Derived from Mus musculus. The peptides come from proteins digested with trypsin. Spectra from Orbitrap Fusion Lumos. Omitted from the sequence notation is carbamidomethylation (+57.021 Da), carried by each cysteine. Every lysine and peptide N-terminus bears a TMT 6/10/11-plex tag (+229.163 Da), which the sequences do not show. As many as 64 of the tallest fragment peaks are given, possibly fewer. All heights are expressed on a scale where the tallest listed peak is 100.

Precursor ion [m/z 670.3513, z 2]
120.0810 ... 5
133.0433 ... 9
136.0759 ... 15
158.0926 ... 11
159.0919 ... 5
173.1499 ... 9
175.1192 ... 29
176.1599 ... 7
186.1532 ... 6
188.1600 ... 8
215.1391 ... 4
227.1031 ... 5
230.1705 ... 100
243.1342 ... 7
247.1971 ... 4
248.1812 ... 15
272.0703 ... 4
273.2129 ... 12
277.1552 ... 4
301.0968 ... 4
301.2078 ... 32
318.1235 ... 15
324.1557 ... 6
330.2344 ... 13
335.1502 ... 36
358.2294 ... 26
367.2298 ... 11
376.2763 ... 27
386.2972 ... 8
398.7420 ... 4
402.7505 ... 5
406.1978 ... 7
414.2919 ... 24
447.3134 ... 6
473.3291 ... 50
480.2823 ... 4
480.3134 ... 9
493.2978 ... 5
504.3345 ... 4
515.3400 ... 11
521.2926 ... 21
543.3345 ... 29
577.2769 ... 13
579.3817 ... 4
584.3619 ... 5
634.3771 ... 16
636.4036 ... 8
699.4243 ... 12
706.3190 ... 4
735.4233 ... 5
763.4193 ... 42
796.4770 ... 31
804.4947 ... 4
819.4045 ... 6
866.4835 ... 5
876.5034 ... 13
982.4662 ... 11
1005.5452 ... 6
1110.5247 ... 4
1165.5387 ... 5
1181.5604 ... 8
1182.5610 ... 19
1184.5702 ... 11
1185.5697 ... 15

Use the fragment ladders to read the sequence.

Precursor m/z 670.3513 at 2+ works out to 1338.688 Da neutral mass.

The y series goes from the C-terminus, and its starting value is water plus a proton (19.018):
y1 175.1192: +156.1014 = R
y2 335.1502: +160.0310 = C(+57.02)
y4 577.2769: +242.1267 = tentatively E + L/I, order unknown
y5 706.3190: +129.0421 = E
y6 819.4045: +113.0855 = L/I
y7 982.4662: +163.0617 = Y
From the final y ion to the whole peptide (MH+): 357.23 = Q with the terminal +229.16

From a start of one proton (1.007), the b ions read from the N-terminal end:
b1 358.2294: +357.2221 = Q with the terminal +229.16
b2 521.2926: +163.0632 = Y
b3 634.3771: +113.0845 = L/I
b4 763.4193: +129.0422 = E
b5 876.5034: +113.0841 = L/I
b6 1005.5452: +129.0418 = E
Step from the last b ion to MH+ less water: 316.14 = tentatively C(+57.02) + R, order unknown

Matched to QYLELECR, 1338.680 Da calc. The masses do not tell L from I, so that choice is not read from the ladders.

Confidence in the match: near certain, 99%
Peak assignments:
133.04 imm(C(cam))
136.08 imm(Y)
158.09 y1-NH3+
175.12 y1+
230.17 intact tag
318.12 y2-NH3+
330.23 a1+
335.15 y2+
358.23 b1+
406.20 int YLE
493.30 a2+
521.29 b2+
577.28 y4+
634.38 b3+
706.32 y5+
735.42 a4+
763.42 b4+
819.40 y6+
876.50 b5+
982.47 y7+
1005.55 b6+